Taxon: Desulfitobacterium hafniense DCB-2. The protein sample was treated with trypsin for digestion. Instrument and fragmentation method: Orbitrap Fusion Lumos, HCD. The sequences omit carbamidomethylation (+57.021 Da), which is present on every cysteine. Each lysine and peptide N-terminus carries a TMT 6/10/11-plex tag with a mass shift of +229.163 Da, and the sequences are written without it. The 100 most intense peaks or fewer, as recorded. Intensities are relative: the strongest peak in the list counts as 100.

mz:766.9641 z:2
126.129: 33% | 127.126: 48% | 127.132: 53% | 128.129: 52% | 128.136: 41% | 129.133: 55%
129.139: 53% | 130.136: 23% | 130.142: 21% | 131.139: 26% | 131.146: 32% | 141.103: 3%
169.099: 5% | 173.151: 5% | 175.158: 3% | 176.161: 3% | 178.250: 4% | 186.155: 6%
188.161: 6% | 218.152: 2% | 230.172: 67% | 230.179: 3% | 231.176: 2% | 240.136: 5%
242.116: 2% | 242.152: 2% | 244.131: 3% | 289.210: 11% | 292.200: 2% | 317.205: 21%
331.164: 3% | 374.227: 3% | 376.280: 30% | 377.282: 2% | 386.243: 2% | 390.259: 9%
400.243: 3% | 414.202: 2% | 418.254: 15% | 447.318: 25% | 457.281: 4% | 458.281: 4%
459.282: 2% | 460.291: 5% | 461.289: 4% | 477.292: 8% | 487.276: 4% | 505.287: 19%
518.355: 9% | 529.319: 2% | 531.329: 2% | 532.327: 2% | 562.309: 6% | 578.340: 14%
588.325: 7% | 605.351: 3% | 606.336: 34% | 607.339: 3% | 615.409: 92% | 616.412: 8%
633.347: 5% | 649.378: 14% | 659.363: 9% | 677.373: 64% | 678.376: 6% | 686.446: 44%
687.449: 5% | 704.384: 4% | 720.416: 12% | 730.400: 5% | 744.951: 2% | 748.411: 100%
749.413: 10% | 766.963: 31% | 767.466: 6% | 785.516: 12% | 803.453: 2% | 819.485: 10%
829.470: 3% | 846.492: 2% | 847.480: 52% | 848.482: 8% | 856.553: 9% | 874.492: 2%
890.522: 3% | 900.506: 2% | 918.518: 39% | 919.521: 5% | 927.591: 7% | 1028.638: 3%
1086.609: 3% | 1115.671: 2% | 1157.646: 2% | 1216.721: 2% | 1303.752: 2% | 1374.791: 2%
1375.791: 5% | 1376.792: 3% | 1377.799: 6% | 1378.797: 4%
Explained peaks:
* 126.129 = reporter ion
* 127.126 = reporter ion
* 127.132 = reporter ion
* 128.129 = reporter ion
* 128.136 = reporter ion
* 129.133 = reporter ion
* 129.139 = reporter ion
* 130.136 = reporter ion
* 130.142 = reporter ion
* 131.139 = reporter ion
* 131.146 = reporter ion
* 141.103 = internal AP-CO
* 169.099 = internal AP
* 230.172 = cleaved tag
* 231.176 = cleaved tag iso1
* 240.136 = internal APA
* 242.152 = internal AAV
* 244.131 = internal TAA
* 289.210 = a1
* 317.205 = b1
* 331.164 = internal STAA
* 376.280 = y1
* 377.282 = y1 iso1
* 390.259 = a2
* 400.243 = b2-H2O
* 418.254 = b2
* 447.318 = y2
* 477.292 = a3
* 487.276 = b3-H2O
* 505.287 = b3
* 518.355 = y3
* 578.340 = a4
* 588.325 = b4-H2O
* 606.336 = b4
* 607.339 = b4 iso1
* 615.409 = y4
* 616.412 = y4 iso1
* 649.378 = a5
* 659.363 = b5-H2O
* 677.373 = b5
* 678.376 = b5 iso1
* 686.446 = y5
* 687.449 = y5 iso1
* 720.416 = a6
* 730.400 = b6-H2O
* 748.411 = b6
* 749.413 = b6 iso1
* 766.963 = p++
* 767.466 = p++ iso1
* 785.516 = y6
* 819.485 = a7
* 829.470 = b7-H2O
* 847.480 = b7
* 848.482 = b7 iso1
* 856.553 = y7
* 890.522 = a8
* 900.506 = b8-H2O
* 918.518 = b8
* 919.521 = b8 iso1
* 927.591 = y8
* 1028.638 = y9
* 1086.609 = b10
* 1115.671 = y10
* 1157.646 = b11
* 1216.721 = y11
Potential peptides:
1. STSTAAVAPAAK [99%]
Modified residues: only the fixed ones; Calculated mass: 1531.8976 Da; Precursor mass error: +10.5 ppm; Share of listed intensity explained: 92%; Cleavages seen: 11 of 11; Source protein: Peptidoglycan-binding LysM (Dhaf_2242, B8FSR2); Species: Desulfitobacterium hafniense; Observed mass: 1531.914 Da; Specificity: one end was not made by the enzyme